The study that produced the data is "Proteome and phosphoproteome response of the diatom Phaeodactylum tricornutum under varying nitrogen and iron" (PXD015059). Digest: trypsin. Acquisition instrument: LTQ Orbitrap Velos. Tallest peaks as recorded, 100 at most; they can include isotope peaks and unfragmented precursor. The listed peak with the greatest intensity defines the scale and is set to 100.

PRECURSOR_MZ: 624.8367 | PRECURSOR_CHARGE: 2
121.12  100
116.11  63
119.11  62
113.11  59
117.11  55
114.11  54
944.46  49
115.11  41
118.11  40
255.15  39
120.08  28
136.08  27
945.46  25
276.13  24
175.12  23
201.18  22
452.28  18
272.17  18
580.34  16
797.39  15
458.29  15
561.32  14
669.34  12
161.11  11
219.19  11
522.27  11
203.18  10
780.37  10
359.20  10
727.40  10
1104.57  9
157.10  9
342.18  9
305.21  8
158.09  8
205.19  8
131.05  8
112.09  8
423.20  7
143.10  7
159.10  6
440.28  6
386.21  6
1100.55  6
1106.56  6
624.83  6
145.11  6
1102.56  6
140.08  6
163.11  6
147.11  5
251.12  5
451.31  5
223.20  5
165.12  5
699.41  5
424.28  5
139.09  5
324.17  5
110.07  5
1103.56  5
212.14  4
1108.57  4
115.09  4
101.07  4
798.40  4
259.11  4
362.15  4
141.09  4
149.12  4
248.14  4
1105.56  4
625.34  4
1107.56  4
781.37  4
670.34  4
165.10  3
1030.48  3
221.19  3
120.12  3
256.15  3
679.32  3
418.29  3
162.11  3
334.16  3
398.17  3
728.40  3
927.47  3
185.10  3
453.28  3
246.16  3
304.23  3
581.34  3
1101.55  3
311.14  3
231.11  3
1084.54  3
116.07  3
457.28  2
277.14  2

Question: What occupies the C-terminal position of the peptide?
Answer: Arginine (R).

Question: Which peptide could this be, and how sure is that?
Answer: [iTRAQ8plex]-FQFYSPR, 0.99

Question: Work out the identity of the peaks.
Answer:
Q immonium	101.07
R-NH3 immonium	112.09
reporter ion	113.11
reporter ion	114.11
reporter ion	115.11
reporter ion	116.11
reporter ion	117.11
reporter ion	118.11
reporter ion	119.11
reporter ion	120.12
reporter ion	121.12
Y immonium	136.08
y(1)-NH3	158.09
y(1)	175.12
y(2)-NH3	255.15
y(2)-NH3 iso1	256.15
y(2)	272.17
cleaved tag	305.21
y(3)-NH3	342.18
y(3)	359.20
internal-FYS	398.17
a(1)	424.28
b(1)	452.28
b(1) iso1	453.28
y(4)	522.27
b(2)	580.34
b(2) iso1	581.34
parent^2+	624.83
y(5)	669.34
y(5) iso1	670.34
a(3)	699.41
b(3)	727.40
b(3) iso1	728.40
y(6)-NH3	780.37
y(6)-NH3 iso1	781.37
y(6)	797.39
y(6) iso1	798.40